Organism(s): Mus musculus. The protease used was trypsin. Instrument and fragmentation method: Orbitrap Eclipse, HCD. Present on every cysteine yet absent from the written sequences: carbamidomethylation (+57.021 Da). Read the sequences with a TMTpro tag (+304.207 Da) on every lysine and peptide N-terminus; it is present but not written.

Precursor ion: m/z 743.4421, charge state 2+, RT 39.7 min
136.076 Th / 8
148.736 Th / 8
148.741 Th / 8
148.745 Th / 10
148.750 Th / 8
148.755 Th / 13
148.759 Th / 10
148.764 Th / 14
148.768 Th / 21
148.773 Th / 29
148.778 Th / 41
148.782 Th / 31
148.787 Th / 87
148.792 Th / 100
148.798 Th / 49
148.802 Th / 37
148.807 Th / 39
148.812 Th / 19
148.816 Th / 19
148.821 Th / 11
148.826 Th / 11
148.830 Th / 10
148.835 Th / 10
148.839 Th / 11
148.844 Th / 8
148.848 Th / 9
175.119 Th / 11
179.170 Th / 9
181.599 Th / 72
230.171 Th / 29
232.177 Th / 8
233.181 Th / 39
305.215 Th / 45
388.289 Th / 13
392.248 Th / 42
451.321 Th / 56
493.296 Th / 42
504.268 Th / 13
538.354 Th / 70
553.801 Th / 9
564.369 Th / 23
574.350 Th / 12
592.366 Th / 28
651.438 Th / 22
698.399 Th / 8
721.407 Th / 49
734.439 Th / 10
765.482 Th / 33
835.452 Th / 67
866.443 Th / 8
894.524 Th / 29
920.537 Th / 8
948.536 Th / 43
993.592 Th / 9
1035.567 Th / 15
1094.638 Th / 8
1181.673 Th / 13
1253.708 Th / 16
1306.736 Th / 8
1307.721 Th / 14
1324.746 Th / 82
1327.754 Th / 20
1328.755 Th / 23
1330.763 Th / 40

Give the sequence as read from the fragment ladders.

The precursor is at m/z 743.4421, its charge is 2+, and its neutral mass is 1484.870 Da.

y ions in order from the C-terminus, measured from water plus a proton (19.018):
y1 451.321: +432.303 = K(+304.21)
y2 538.354: +87.033 = S
y3 651.438: +113.084 = L/I
y4 765.482: +114.044 = N
y5 894.524: +129.042 = E
y6 993.592: +99.068 = V
y7 1094.638: +101.046 = T
Step from the final y ion to the whole peptide (MH+): 391.24 = S with the terminal +304.21

Start at 1.007 (a proton) and follow the b series from the N-terminus:
b1 392.248: +391.241 = S with the terminal +304.21
b2 493.296: +101.048 = T
b3 592.366: +99.070 = V
b4 721.407: +129.041 = E
b5 835.452: +114.045 = N
b6 948.536: +113.084 = L/I
b7 1035.567: +87.031 = S
Remainder from the last b ion to MH+ minus water: 432.30 = K(+304.21)

The matching peptide is STVENLSK; 1484.870 Da is its calculated mass. Telling L from I takes more than these masses.

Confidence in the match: firm, 99%
Peak identities:
m/z 451.321: y1
m/z 538.354: y2
m/z 651.438: y3
m/z 765.482: y4
m/z 894.524: y5
m/z 993.592: y6
m/z 1094.638: y7
m/z 392.248: b1
m/z 493.296: b2
m/z 592.366: b3
m/z 721.407: b4
m/z 835.452: b5
m/z 948.536: b6
m/z 1035.567: b7
m/z 574.350: b3-H2O
m/z 564.369: a3
m/z 920.537: a6
m/z 734.439: prec-H2O 2+
m/z 305.215: tag ion